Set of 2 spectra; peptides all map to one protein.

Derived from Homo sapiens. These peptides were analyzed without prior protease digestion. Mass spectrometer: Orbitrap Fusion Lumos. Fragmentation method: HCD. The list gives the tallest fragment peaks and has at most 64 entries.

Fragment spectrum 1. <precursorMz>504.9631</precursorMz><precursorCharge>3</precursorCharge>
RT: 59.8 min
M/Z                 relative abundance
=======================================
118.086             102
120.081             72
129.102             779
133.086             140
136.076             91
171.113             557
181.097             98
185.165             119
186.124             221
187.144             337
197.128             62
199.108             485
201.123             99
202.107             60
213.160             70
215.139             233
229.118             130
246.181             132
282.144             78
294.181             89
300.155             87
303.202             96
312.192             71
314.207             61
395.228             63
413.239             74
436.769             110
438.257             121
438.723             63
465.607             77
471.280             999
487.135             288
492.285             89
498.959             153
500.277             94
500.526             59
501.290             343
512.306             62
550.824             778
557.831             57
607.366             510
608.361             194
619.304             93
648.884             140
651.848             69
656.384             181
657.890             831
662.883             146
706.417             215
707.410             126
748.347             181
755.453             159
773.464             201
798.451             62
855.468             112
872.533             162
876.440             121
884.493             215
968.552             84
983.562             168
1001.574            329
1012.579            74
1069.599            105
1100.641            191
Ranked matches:
1) TPTLVEVSRNLGKV - 99%
Annotated peaks:
y1+ +V	118.086
y2+ +K	246.181
y3+ +G	303.202
y7+	773.464
y8+ +V	872.533
y8++	436.769
y9+ +E	1001.574
y9++	501.290
y10+ +V	1100.641
y10++	550.824
y11++ +L	607.366
y12++ +T	657.890
y13++ +P	706.417
y13+++	471.280
b2+ +TP	199.108
b3+ +T	300.155
b4+ +L	413.239
b5+ +V	512.306
y7-H2O+	755.453
y12-H2O++	648.884
b2-H2O+	181.097
b3-H2O+	282.144
b4-H2O+	395.228
a2+	171.113
precursor-H2O+++	498.959
internal-LV-CO	185.165
internal-GK	186.124
internal-TL-CO	187.144
internal-TL-H2O	197.128
internal-VE-CO	201.123
internal-LV	213.160
internal-TL	215.139
internal-VE	229.118
internal-PTL-H2O	294.181
internal-PTL	312.192
internal-TLV	314.207

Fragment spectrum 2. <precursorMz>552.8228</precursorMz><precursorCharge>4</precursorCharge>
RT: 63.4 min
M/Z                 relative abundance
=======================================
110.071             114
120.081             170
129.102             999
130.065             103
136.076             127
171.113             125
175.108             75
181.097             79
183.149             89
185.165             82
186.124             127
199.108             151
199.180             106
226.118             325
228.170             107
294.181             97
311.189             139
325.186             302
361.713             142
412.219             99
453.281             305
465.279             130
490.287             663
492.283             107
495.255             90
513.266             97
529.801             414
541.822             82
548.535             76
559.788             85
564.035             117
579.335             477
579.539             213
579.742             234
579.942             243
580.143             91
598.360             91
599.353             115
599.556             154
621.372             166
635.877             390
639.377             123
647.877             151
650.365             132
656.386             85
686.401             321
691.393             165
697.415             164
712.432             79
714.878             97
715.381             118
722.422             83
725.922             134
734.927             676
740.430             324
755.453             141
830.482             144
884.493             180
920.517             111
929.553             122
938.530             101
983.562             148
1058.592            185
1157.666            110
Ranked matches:
1) KVPQVSTPTLVEVSRNLGKVG - 99%
Annotated peaks:
y2+ +VG	175.108
y6++	294.181
y8+ +SR	830.482
y9+ +V	929.553
y9++	465.279
y10+ +E	1058.592
y10++	529.801
y11+ +V	1157.666
y11++	579.335
y12++ +L	635.877
y13++ +T	686.401
y14++ +P	734.927
y14+++	490.287
b2+ +KV	228.170
b4+ +PQ	453.281
b6+ +VS	639.377
b7+ +T	740.430
b9+ +PT	938.530
y14-H2O++	725.922
b6-H2O+	621.372
b6-H2O++	311.189
b7-H2O+	722.422
b7-H2O++	361.713
b9-H2O+	920.517
a7+	712.432
internal-LG	171.113
internal-TP-H2O	181.097
internal-GK	186.124
internal-TP	199.108
internal-PQ	226.118
internal-VPQ	325.186
internal-PQVS	412.219
internal-PQVST	513.266

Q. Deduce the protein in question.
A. Albumin (ALB, P02768).

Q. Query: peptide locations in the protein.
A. KVPQVSTPTLVEVSRNLGKVG (438-458), TPTLVEVSRNLGKV (444-457).

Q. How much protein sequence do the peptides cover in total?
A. 21 of 609 residues, which is 3%.